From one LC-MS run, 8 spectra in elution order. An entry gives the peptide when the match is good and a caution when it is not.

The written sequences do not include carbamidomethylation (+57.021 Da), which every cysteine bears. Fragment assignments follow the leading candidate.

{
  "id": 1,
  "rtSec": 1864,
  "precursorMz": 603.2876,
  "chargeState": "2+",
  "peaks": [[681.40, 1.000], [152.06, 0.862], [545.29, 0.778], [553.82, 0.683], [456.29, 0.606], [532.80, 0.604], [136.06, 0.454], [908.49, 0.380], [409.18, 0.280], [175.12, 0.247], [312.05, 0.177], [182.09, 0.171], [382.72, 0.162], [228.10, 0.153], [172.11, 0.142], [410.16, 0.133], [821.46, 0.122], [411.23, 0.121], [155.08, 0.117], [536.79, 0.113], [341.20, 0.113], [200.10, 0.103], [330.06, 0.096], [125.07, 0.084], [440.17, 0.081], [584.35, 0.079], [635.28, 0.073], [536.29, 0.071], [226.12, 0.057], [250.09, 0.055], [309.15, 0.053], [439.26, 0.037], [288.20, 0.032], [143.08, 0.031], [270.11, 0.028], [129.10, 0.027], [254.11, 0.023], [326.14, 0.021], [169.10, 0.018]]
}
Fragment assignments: 175.12 y1; 288.20 y2; 456.29 y4; 584.35 y5; 681.40 y6; 341.20 y6^2+; 200.10 b2; 439.26 y4-NH3; 382.72 y7-H3PO4^2+; 821.46 y8-H3PO4; 411.23 y8-H3PO4^2+; 908.49 y9-H3PO4; 182.09 b2-H2O; 270.11 b3-NH3; 326.14 b4-H2O; 172.11 a2; 169.10 int. PA; 226.12 int. PQ
Top candidate: QASGT[+79.9663]PQPALR
P(correct): 99%
PTMs: phosphorylation on T5; Elemental formula: C47H81N16O19P; Precursor mass error: +0.4 ppm; Measured neutral mass: 1204.561 Da

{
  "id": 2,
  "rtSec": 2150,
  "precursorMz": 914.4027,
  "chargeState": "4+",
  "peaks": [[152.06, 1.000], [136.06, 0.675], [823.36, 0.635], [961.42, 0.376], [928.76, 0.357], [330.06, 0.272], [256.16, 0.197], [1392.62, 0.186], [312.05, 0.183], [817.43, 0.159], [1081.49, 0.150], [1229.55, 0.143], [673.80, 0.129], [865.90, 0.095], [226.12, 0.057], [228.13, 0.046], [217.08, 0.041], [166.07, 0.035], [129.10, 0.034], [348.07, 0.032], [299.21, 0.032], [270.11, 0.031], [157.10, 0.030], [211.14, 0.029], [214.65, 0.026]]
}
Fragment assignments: 226.12 y3^2+; 1081.49 y9; 673.80 y11^2+; 823.36 y14^2+; 961.42 y26^3+; 157.10 b2; 256.16 b3; 1229.55 y23-H3PO4^2+; 1392.62 y26-H3PO4^2+; 129.10 a2; 228.13 int. GVA
Top candidate: VGVASEETPQTSSSSARPGT[+79.9663]PSDHQSQEASQFER
P(correct): 15%
Alternative assignments: VGVASEETPQTSS[+79.9663]SSARPGTPSDHQSQEASQFER (10%); VGVASEETPQTSSS[+79.9663]SARPGTPSDHQSQEASQFER (10%); VGVASEETPQTSSSS[+79.9663]ARPGTPSDHQSQEASQFER (10%)
The peaks do not settle the modification site.
Measured neutral mass: 3653.582 Da

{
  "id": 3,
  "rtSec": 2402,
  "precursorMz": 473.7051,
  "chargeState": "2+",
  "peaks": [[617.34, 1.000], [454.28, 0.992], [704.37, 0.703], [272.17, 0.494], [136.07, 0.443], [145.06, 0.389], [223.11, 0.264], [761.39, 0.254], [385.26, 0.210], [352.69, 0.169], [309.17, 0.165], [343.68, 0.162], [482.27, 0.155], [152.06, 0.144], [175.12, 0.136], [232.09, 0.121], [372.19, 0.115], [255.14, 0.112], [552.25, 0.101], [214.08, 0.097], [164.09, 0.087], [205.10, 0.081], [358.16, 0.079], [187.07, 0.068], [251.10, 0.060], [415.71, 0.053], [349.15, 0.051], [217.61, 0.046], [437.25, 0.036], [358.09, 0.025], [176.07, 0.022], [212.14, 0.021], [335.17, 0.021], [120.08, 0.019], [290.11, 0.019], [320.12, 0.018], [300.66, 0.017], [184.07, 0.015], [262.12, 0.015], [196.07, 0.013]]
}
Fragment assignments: 175.12 y1; 272.17 y2; 385.26 y3; 552.25 y4; 358.16 y5^2+; 145.06 b2; 232.09 b3; 255.14 y2-NH3; 454.28 y4-H3PO4; 617.34 y5-H3PO4; 309.17 y5-H3PO4^2+; 704.37 y6-H3PO4; 352.69 y6-H3PO4^2+; 761.39 y7-H3PO4; 214.08 b3-H2O; 223.11 int. SY-CO; 251.10 int. SY; 136.07 Y immonium
Top candidate: SGSYS[+79.9663]LPR
P(correct): 99%
PTMs: phosphorylation on S5; Elemental formula: C37H60N11O16P; Precursor mass error: -0.1 ppm; Measured neutral mass: 945.396 Da

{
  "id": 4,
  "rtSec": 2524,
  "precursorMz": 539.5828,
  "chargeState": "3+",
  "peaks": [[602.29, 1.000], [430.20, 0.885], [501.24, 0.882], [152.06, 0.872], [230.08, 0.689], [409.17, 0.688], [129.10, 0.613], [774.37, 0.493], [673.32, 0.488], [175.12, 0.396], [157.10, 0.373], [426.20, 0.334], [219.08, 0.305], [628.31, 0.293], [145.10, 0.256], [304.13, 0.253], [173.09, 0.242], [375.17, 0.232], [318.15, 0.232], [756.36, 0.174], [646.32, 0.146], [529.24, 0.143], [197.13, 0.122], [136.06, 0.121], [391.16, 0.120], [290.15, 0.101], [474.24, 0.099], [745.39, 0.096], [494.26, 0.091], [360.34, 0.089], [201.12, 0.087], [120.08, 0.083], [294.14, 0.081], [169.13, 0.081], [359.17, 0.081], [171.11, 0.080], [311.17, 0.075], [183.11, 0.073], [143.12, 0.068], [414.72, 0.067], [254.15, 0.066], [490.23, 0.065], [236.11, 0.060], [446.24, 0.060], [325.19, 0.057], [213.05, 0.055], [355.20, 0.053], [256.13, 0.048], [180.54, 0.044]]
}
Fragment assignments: 175.12 y1; 290.15 y2; 157.10 b2; 304.13 b3; 375.17 b4; 474.24 b5; 646.32 b7; 745.39 b8; 359.17 y3-H3PO4; 430.20 y4-H3PO4; 501.24 y5-H3PO4; 602.29 y6-H3PO4; 673.32 y7-H3PO4; 774.37 y8-H3PO4; 311.17 b4-CH4SO; 628.31 b7-H2O; 129.10 a2; 446.24 a5; 143.12 int. AV-CO; 145.10 int. TA-CO; 171.11 int. AV; 173.09 int. TA; 183.11 int. VT-H2O; 201.12 int. VT; 219.08 int. M[+15.9949]A; 318.15 int. VM[+15.9949]A
Top candidate: GVM[+15.9949]AVTAVTATAAS[+79.9663]DR
P(correct): 99%
PTMs: oxidation on M3 and phosphorylation on S14; Elemental formula: C62H110N19O27PS; Precursor mass error: -0.7 ppm; Measured neutral mass: 1615.727 Da

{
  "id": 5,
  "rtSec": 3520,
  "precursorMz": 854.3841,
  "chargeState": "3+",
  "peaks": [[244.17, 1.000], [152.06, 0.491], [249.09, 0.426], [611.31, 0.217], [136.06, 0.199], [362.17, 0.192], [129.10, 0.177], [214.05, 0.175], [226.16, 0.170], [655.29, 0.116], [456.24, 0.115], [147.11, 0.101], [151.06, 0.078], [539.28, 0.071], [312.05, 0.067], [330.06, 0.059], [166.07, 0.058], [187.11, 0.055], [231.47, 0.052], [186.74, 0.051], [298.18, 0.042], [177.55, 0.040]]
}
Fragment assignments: 147.11 y1; 244.17 y2; 456.24 y4; 655.29 y12^2+; 249.09 b2; 362.17 b3; 129.10 y1-H2O; 226.16 y2-H2O; 539.28 y5-H3PO4; 298.18 b3-CH4SO; 611.31 int. PERLD
Top candidate: TM[+15.9949]IIS[+79.9663]PERLDPFADGGKT[+79.9663]PDPK
P(correct): 90%
PTMs: oxidation on M2, phosphorylation on S5 and phosphorylation on T18; Elemental formula: C105H171N27O41P2S; Precursor mass error: -0.7 ppm; Measured neutral mass: 2560.130 Da

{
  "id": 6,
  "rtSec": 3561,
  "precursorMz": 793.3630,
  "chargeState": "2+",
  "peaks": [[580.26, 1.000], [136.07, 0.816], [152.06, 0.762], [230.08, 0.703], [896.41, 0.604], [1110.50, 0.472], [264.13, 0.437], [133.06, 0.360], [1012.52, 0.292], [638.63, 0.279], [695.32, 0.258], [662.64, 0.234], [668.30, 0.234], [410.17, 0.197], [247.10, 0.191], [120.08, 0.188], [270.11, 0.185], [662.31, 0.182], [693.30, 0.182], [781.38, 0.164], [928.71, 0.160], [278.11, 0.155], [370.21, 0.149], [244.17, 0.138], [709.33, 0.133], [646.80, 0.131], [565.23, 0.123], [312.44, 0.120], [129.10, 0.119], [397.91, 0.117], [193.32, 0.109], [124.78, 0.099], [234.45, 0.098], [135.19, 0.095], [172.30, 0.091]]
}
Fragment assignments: 244.17 y2; 668.30 y6; 781.38 y7; 896.41 y8; 1110.50 y10; 693.30 y12^2+; 129.10 y1-H2O; 370.21 y4-H3PO4; 1012.52 y10-H3PO4
Top candidate: ISM[+15.9949]QDVDLSLGS[+79.9663]PK
P(correct): 95%
PTMs: oxidation on M3 and phosphorylation on S12; Elemental formula: C63H109N16O27PS; Precursor mass error: +0.5 ppm; Measured neutral mass: 1584.711 Da

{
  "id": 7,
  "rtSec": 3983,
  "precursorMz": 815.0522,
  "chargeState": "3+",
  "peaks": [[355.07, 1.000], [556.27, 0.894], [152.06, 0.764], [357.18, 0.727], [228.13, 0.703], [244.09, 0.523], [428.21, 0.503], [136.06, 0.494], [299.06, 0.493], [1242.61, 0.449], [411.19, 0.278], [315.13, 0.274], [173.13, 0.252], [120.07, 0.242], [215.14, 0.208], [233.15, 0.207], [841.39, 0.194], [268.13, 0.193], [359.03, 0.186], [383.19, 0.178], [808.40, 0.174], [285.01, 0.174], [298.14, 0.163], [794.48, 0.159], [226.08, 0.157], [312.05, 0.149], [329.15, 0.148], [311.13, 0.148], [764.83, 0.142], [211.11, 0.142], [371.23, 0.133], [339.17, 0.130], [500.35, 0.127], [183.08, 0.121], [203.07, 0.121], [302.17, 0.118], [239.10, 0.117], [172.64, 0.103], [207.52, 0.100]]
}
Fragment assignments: 120.07 y1; 233.15 y2; 228.13 b2; 357.18 b3; 428.21 b4; 556.27 b5; 841.39 b8; 215.14 y2-H2O; 302.17 y3-H2O; 211.11 b2-NH3; 339.17 b3-H2O; 411.19 b4-NH3; 311.13 int. EAQ-H2O; 315.13 int. NEA; 329.15 int. EAQ
Top candidate: LNEAQPSTIATS[+79.9663]MRDSLIDSLT
P(correct): 30%
Alternative assignments: LNEAQPSTIATSMRDS[+79.9663]LIDSLT (25%); LNEAQPSTIAT[+79.9663]SMRDSLIDSLT (20%); LNEAQPSTIATSMRDSLIDS[+79.9663]LT (5%)
The peaks do not settle the modification site.
Measured neutral mass: 2442.135 Da

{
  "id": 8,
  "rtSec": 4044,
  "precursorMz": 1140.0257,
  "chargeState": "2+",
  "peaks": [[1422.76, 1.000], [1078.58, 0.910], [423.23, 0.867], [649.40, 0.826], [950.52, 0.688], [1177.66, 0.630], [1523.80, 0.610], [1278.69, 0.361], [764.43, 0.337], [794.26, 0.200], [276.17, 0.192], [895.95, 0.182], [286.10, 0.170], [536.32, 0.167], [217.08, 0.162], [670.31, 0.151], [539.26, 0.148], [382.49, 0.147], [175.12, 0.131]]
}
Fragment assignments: 175.12 y1; 276.17 y2; 423.23 y3; 536.32 y4; 649.40 y5; 764.43 y6; 950.52 y8; 1078.58 y9; 1177.66 y10; 1278.69 y11; 1422.76 y13; 1523.80 y14; 217.08 b2; 286.10 b3-H2O
Top candidate: DTSSS[+79.9663]PTTGSTVQSVDLIFTR
P(correct): 60%
Alternative assignments: DTS[+79.9663]SSPTTGSTVQSVDLIFTR (20%); DTSS[+79.9663]SPTTGSTVQSVDLIFTR (15%)
The peaks do not settle the modification site.
Measured neutral mass: 2278.037 Da

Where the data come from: The specimen is from Homo sapiens. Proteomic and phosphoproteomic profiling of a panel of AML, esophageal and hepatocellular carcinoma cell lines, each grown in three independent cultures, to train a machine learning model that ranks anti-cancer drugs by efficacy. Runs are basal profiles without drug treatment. Sample conditions: material: cancer cell line. The proteins underwent trypsin digestion. Note that the instrument was Q Exactive Plus.